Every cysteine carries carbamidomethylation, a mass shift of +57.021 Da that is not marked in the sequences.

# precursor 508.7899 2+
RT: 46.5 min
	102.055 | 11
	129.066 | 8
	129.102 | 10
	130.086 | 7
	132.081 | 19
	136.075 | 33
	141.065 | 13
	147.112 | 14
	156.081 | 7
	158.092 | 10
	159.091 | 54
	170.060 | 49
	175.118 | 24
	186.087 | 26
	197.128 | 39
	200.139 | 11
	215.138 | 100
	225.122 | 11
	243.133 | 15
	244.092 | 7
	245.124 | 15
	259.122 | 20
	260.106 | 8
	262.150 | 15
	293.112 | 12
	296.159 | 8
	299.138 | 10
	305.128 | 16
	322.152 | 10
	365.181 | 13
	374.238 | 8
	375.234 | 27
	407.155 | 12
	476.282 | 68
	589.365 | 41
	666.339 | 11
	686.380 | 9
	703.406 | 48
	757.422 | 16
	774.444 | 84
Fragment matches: 215.138 = a2, 774.444 = y7, 476.282 = y4, 703.406 = y6, 589.365 = y5, 375.234 = y3, 186.087 = int(AN), 175.118 = y1, 757.422 = y7-NH3, 243.133 = b2, 245.124 = y2-NH3, 262.150 = y2, 102.055 = a1, 225.122 = b2-H2O, 158.092 = y1-NH3, 686.380 = y6-NH3, 296.159 = b3-H2O
Peptide candidates:
1) ELANLTLSR (confidence 0.99)
Elemental formula: C43H77N13O15 | Calculated monoisotopic mass: 1015.5662 Da | Error: -0.9 ppm | Matched intensity: 57% | Bonds covered: 7 of 8 | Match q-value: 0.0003

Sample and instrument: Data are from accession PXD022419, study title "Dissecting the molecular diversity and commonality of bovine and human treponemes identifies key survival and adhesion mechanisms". Proteins were cut into peptides with trypsin. Acquisition instrument: Q Exactive.